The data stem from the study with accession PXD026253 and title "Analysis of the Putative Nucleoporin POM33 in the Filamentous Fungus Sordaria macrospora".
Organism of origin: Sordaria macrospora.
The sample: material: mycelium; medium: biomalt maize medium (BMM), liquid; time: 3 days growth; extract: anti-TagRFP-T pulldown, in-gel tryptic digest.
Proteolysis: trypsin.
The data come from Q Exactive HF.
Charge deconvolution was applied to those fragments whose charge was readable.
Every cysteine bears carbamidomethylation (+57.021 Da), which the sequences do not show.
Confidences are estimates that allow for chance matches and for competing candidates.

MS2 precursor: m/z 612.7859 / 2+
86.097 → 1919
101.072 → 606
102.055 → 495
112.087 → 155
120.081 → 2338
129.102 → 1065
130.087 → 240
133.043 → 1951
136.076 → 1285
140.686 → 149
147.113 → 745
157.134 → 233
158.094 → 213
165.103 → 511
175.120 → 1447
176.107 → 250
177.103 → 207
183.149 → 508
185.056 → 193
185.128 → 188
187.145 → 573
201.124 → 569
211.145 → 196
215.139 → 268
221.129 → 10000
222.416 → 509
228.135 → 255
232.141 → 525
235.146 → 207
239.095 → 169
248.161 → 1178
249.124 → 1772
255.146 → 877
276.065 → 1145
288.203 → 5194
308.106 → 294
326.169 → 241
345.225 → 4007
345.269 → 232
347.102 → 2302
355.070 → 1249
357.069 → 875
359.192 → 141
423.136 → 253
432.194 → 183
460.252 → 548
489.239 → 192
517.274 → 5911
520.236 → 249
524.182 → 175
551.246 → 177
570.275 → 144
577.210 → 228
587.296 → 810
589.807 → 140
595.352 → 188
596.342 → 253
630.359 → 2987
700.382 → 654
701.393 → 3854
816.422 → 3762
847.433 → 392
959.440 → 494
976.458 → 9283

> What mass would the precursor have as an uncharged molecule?
In daltons, 1223.557, from (m/z − 1.00728) × 2.

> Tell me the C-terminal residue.
It is arginine (R).

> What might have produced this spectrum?
TFCDAIGDLGR, 0.99

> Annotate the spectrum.
86.10 [immonium L/I]; 112.09 [immonium R-NH3]; 120.08 [immonium F]; 133.04 [immonium C(cam)]; 157.13 [internal AI-CO]; 158.09 [y1-NH3]; 175.12 [y1]; 185.13 [internal AI]; 221.13 [a2]; 232.14 [y2]; 249.12 [b2]; 276.07 [internal CD]; 308.11 [internal FC]; 345.23 [y3]; 347.10 [internal CDA]; 423.14 [internal FCD]; 460.25 [y4]; 517.27 [y5]; 524.18 [b4]; 577.21 [b5-H2O]; 630.36 [y6]; 701.39 [y7]; 816.42 [y8]; 976.46 [y9]

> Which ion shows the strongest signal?
The ion at m/z 221.129 is a2, corresponding to the first 2 residues (TF), charge 1+, minus CO.

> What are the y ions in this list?
y1, y2, y3, y4, y5, y6, y7, y8 and y9.

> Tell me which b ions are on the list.
b2 and b4.